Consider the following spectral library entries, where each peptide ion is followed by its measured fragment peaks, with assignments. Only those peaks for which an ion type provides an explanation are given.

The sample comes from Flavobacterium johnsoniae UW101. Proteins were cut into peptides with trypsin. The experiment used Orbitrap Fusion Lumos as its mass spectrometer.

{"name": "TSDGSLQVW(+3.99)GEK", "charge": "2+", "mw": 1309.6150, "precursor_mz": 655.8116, "ions": {"129.101": [100.0, "y1-H2O"],"161.091": [77.4, "a2"],"1007.511": [60.2, "y9"],"750.373": [56.7, "y6"],"333.176": [44.6, "y3"],"622.315": [44.3, "y5"],"523.250": [42.0, "y4"],"189.086": [39.8, "b2"],"1122.529": [37.5, "y10"],"950.492": [31.9, "y8"],"147.112": [26.2, "y1"]}}
Match confidence: very likely

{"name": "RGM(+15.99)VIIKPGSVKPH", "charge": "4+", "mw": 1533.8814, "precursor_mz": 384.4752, "ions": {"721.394": [100.0, "y7"],"361.163": [83.2, "b3"],"460.231": [69.2, "b4"],"432.237": [67.3, "a4"],"253.128": [58.2, "y2"],"469.274": [45.6, "int(PGSVK)"],"361.201": [45.5, "y7(2+)"],"214.129": [39.1, "b2"],"156.076": [37.4, "y1"],"181.085": [36.9, "b3(2+)"],"341.180": [34.1, "int(PGSV)"],"235.118": [29.2, "y2-H2O"],"396.233": [27.0, "b4-CH4SO"],"297.165": [22.6, "b3-CH4SO"],"624.342": [22.6, "y6"],"425.249": [21.3, "y8(2+)"],"242.112": [16.8, "int(PGS)"],"381.222": [16.7, "y3"],"242.185": [13.3, "int(IK)"],"352.196": [12.2, "y7-H2O(2+)"],"509.316": [10.5, "b5-CH4SO"],"155.081": [10.2, "int(PG)"],"703.384": [10.0, "y7-H2O"],"622.400": [9.5, "b6-CH4SO"],"567.322": [9.5, "y5"],"566.327": [9.0, "int(PGSVKP)"],"573.314": [8.8, "b5"],"686.398": [8.4, "b6"],"224.102": [6.7, "int(PGS-H2O)"],"658.402": [6.2, "a6"],"228.169": [6.0, "int(VK)"],"226.154": [5.7, "int(KP)"],"545.320": [4.9, "a5"],"750.493": [4.6, "b7-CH4SO"],"849.487": [4.6, "y8"],"368.476": [4.5, "prec-CH4SO(4+)"],"416.243": [4.3, "y8-H2O(2+)"],"368.727": [4.3, "prec-CH4SO(4+) iso1"],"480.290": [4.3, "y4"],"606.332": [4.0, "y6-H2O"],"186.134": [3.8, "a2"],"370.206": [3.7, "int(KPGS)"]}}
Match confidence: near certain